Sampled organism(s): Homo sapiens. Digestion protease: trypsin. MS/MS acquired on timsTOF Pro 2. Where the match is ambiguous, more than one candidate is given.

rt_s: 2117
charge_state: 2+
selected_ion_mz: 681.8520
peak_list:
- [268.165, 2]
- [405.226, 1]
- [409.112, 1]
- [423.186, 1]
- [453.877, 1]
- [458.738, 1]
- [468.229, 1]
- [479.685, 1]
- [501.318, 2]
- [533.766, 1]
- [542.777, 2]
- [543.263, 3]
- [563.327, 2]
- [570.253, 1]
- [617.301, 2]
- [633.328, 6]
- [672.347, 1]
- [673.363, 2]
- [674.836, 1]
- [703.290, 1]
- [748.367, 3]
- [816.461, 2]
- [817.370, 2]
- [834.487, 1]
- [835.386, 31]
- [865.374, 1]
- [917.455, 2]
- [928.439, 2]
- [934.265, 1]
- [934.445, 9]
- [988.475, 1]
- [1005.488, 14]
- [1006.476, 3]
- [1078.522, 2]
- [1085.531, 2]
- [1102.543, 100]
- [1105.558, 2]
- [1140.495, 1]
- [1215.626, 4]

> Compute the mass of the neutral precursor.
1361.689 Da, found by subtracting 1.00728 from the m/z and multiplying the difference by 2.

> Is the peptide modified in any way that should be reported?
The answer is no.

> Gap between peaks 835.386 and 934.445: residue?
For a gap of 99.059, the match is valine (V), with residue mass 99.068.

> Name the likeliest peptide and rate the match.
  FLPAVSDENSKR: 99%

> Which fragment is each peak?
y5 (633.328), y7 (835.386), y8 (934.445), y9 (1005.488), y10 (1102.543), y11 (1215.626), y7-H2O (817.370), y10-NH3++ (543.263), internal-PAV (268.165)

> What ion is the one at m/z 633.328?
Peak m/z 633.328 -> y5: the last 5 residues (ENSKR), charge 1+.

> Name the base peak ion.
The annotation at m/z 1102.543 is y10, which stands for the last 10 residues (PAVSDENSKR), charge 1+.

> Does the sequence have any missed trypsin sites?
Yes, 1: after K11.

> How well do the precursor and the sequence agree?
m/z calculated: 681.8542. Resulting error: -3.3 ppm.